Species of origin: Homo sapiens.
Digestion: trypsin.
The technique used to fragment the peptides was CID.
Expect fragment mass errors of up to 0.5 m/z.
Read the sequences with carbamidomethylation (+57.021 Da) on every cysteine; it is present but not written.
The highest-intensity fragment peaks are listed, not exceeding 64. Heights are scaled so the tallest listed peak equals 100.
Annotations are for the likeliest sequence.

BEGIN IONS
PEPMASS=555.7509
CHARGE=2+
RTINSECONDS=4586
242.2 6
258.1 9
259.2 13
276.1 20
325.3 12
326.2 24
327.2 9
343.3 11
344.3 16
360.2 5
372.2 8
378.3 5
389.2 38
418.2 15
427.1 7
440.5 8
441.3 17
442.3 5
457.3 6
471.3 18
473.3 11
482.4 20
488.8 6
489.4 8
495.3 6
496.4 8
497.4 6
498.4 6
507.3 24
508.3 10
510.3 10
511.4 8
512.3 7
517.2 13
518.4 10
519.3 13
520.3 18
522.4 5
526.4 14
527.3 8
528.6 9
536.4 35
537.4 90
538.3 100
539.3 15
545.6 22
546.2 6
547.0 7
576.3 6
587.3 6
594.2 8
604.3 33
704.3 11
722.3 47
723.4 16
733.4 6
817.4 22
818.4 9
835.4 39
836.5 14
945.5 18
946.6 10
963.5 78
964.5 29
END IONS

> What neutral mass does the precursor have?
1109.487 Da [(m/z − 1.00728) × 2].

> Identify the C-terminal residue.
Residue: glutamate (E).

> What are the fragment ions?
| m/z | ion |
|---|---|
| 258.1 | y2-H2O |
| 259.2 | b2-H2O |
| 276.1 | y2 |
| 360.2 | b3-H2O |
| 372.2 | y3-NH3 |
| 378.3 | b3 |
| 389.2 | y3 |
| 507.3 | b4 |
| 508.3 | b4 M+1 |
| 517.2 | y4 |
| 547.0 | precursor-H2O++ |
| 576.3 | b5-H2O |
| 587.3 | y5-NH3 |
| 594.2 | b5 |
| 604.3 | y5 |
| 704.3 | b6-H2O |
| 722.3 | b6 |
| 723.4 | b6 M+1 |
| 733.4 | y6 |
| 817.4 | b7-H2O or y7-NH3 |
| 835.4 | b7 |
| 836.5 | b7 M+1 |
| 945.5 | b8-H2O |
| 946.6 | b8-H2O M+1 |
| 963.5 | b8 |

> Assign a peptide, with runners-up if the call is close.
1. EFTESQLQE [very high]

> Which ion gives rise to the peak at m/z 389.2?
Ion: y3. m/z: 389.2. Corresponds to the last 3 residues (LQE), charge 1+.

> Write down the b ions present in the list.
b3, b4, b5, b6, b7 and b8.

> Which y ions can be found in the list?
y2, y3, y4, y5 and y6.

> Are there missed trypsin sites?
Zero missed sites.